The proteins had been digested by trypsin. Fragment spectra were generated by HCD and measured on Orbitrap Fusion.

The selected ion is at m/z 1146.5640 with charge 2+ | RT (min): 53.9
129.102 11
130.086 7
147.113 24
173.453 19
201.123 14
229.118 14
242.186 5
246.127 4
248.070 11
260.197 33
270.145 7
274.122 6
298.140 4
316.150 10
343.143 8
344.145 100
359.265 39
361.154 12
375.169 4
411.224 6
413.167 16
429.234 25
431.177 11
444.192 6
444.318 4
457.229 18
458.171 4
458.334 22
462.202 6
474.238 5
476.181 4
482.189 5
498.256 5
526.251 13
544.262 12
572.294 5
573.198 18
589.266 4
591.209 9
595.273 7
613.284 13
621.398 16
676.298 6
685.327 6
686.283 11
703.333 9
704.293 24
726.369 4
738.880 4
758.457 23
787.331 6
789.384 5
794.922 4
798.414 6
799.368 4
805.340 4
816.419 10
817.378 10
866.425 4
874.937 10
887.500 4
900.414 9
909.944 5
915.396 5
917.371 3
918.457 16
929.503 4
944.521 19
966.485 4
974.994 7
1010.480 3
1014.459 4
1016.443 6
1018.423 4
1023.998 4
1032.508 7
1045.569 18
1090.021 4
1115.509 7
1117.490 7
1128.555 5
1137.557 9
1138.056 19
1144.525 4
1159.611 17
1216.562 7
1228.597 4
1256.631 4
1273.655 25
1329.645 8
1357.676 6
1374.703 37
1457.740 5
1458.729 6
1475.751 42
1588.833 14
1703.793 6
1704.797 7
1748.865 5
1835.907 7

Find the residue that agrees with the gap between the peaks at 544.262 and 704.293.
Here the gap is 160.031, a match for cysteine (C) with carbamidomethylation with its residue mass of 160.031.

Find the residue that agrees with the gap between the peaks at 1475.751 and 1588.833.
The gap amounts to 113.082; the matching residue is leucine or isoleucine (L/I) at residue mass 113.084.

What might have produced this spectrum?
IDDISC[Carbamidomethyl]LTTNNTGEHYVVLK (confidence 0.99)

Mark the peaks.
147.113 → y1+ +K
260.197 → y2+ +L
359.265 → y3+ +V
458.334 → y4+ +V
621.398 → y5+ +Y
758.457 → y6+ +H
887.500 → y7+ +E
944.521 → y8+ +G
1045.569 → y9+ +T
1159.611 → y10+ +N
1273.655 → y11+ +N
1374.703 → y12+ +T
1475.751 → y13+ +T
1588.833 → y14+ +L
794.922 → y14++
1748.865 → y15+ +C[Carbamidomethyl]
874.937 → y15++
1835.907 → y16+ +S
918.457 → y16++
974.994 → y17++ +I
1032.508 → y18++ +D
1090.021 → y19++ +D
229.118 → b2+ +ID
344.145 → b3+ +D
457.229 → b4+ +I
544.262 → b5+ +S
704.293 → b6+ +C[Carbamidomethyl]
817.378 → b7+ +L
129.102 → y1-H2O+
130.086 → y1-NH3+
242.186 → y2-H2O+
1256.631 → y11-NH3+
1357.676 → y12-NH3+
1457.740 → y13-H2O+
1458.729 → y13-NH3+
866.425 → y15-NH3++
909.944 → y16-NH3++
966.485 → y17-NH3++
1023.998 → y18-NH3++
526.251 → b5-H2O+
686.283 → b6-H2O+
799.368 → b7-H2O+
900.414 → b8-H2O+
1115.509 → b10-H2O+
201.123 → a2+
316.150 → a3+
429.234 → a4+
676.298 → a6+
789.384 → a7+
1137.557 → precursor-H2O++
1138.056 → precursor-NH3++
246.127 → int. C[Carbamidomethyl]L-CO
248.070 → int. SC[Carbamidomethyl]
274.122 → int. C[Carbamidomethyl]L
343.143 → int. ISC[Carbamidomethyl]-H2O
361.154 → int. ISC[Carbamidomethyl]
375.169 → int. C[Carbamidomethyl]LT
431.177 → int. DDIS
462.202 → int. SC[Carbamidomethyl]LT
474.238 → int. ISC[Carbamidomethyl]L
476.181 → int. DISC[Carbamidomethyl]